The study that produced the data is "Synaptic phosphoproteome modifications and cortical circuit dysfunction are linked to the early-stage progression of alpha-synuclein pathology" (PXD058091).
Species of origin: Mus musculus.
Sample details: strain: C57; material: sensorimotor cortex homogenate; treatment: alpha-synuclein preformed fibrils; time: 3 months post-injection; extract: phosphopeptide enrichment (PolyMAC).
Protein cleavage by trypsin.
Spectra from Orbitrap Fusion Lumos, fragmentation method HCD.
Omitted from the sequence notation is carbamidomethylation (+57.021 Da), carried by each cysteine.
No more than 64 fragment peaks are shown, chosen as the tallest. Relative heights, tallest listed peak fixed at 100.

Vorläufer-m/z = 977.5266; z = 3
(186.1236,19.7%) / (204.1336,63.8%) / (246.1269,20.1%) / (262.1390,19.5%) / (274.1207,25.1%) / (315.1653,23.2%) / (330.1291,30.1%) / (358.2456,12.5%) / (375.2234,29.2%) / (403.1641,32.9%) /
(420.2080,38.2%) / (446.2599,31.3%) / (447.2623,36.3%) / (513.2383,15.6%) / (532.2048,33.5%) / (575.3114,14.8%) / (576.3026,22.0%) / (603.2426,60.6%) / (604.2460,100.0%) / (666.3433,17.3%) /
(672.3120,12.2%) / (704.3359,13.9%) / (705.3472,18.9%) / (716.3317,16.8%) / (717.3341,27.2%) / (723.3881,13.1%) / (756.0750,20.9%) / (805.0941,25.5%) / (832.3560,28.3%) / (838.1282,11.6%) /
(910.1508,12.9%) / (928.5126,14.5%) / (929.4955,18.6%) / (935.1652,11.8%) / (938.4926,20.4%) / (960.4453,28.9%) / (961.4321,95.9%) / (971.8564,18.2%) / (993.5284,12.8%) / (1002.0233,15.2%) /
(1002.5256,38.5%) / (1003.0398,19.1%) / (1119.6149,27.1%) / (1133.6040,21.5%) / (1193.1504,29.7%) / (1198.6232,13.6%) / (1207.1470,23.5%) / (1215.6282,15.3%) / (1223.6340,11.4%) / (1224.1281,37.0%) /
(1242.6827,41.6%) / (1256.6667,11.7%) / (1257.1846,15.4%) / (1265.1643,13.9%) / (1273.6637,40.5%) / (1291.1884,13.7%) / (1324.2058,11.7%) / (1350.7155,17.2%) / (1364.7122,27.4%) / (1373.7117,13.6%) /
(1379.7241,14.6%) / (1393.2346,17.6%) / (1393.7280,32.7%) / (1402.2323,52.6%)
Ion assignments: 186.12 is b2; 204.13 is y2; 315.17 is y3-H2O; 420.21 is y4; 666.34 is y6; 928.51 is b9; 971.86 is precursor-NH3^3; 1002.02 is y18^2; 1223.63 is y22^2; 1291.19 is b24-NH3^2; 1364.71 is y25-NH3^2
ID: KGTVVAEKDRPHEGTRPVHAVFVSEGK (60%) or anything else (40%)
Observed mass: 2929.558 Da